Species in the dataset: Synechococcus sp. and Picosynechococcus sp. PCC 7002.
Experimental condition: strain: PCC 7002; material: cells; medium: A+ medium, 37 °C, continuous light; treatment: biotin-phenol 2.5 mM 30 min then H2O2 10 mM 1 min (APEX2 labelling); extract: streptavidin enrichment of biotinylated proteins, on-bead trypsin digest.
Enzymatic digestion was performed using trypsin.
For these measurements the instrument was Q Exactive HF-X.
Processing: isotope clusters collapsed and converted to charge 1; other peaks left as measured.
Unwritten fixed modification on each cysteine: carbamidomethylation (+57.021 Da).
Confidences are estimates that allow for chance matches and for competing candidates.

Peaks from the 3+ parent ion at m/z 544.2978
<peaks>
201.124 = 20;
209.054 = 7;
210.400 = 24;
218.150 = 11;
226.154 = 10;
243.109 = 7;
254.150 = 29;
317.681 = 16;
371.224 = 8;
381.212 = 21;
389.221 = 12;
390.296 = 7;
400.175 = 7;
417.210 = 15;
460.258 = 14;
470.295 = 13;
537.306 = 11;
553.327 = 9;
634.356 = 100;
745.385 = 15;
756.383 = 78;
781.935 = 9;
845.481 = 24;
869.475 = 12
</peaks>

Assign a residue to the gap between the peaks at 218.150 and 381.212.
The interval measures 163.062 and matches tyrosine (Y), residue mass 163.063.

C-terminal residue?
Lysine (K).

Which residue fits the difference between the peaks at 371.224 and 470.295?
The residue matching the gap of 99.071 is valine (V), residue mass 99.068.

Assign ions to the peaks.
mz,ion
201.124,y2-NH3
218.150,y2
254.150,internal PGV
317.681,y6^2+
371.224,b3
381.212,y3
417.210,internal PGVY
470.295,b4
537.306,y5
634.356,y6
745.385,y7-NH3
756.383,b7
869.475,b8

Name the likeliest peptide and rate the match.
KIEVNGDLQPGVYAK
Confidence: 99%

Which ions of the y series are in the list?
y2, y3, y5 and y6.